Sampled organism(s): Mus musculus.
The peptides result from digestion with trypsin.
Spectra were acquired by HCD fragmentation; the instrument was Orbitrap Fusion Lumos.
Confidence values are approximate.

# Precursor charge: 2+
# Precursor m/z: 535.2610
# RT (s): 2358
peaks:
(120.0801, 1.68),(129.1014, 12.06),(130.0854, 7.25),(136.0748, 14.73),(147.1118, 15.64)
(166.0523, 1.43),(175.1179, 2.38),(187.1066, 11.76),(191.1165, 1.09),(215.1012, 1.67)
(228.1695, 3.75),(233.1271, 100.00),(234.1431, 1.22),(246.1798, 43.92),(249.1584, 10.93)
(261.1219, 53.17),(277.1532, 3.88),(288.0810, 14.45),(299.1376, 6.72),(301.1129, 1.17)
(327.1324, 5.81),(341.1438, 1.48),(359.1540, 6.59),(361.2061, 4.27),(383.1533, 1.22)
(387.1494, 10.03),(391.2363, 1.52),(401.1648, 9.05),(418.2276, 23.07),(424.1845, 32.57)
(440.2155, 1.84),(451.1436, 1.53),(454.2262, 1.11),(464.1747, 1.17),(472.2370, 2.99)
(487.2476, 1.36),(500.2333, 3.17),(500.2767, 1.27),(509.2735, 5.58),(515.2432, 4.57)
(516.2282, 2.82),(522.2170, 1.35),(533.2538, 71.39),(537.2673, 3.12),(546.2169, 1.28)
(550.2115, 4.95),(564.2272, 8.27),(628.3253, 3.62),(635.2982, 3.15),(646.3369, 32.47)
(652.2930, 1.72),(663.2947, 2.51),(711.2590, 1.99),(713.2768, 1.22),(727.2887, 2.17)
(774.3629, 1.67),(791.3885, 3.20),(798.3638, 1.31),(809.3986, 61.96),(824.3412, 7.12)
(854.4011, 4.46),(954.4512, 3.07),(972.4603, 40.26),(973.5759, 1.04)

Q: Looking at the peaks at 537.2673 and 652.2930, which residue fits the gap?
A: The gap equals 115.0257 and corresponds to aspartate (D), which has a residue mass of 115.0269.

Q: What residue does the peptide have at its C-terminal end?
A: Lysine (K).

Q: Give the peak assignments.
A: 147.1118 = y_1, 246.1798 = y_2, 361.2061 = y_3, 418.2276 = y_4, 533.2538 = y_5, 646.3369 = y_6, 809.3986 = y_7, 972.4603 = y_8, 261.1219 = b_2, 424.1845 = b_3, 537.2673 = b_4, 652.2930 = b_5, 824.3412 = b_7, 129.1014 = y_1-H2O, 130.0854 = y_1-NH3, 228.1695 = y_2-H2O, 515.2432 = y_5-H2O, 516.2282 = y_5-NH3, 628.3253 = y_6-H2O, 791.3885 = y_7-H2O, 954.4512 = y_8-H2O, 233.1271 = a_2, 509.2735 = a_4, 187.1066 = int DV-CO, 215.1012 = int DV, 249.1584 = int YI-CO, 277.1532 = int YI, 288.0810 = int DGD, 299.1376 = int YY-CO, 327.1324 = int YY, 387.1494 = int DGDV, 401.1648 = int IDGD, 440.2155 = int YYI, 136.0748 = imm Y

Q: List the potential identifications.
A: PYYIDGDVK (0.99)

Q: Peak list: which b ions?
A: b2, b3, b4, b5 and b7.

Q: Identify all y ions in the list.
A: y1, y2, y3, y4, y5, y6, y7 and y8.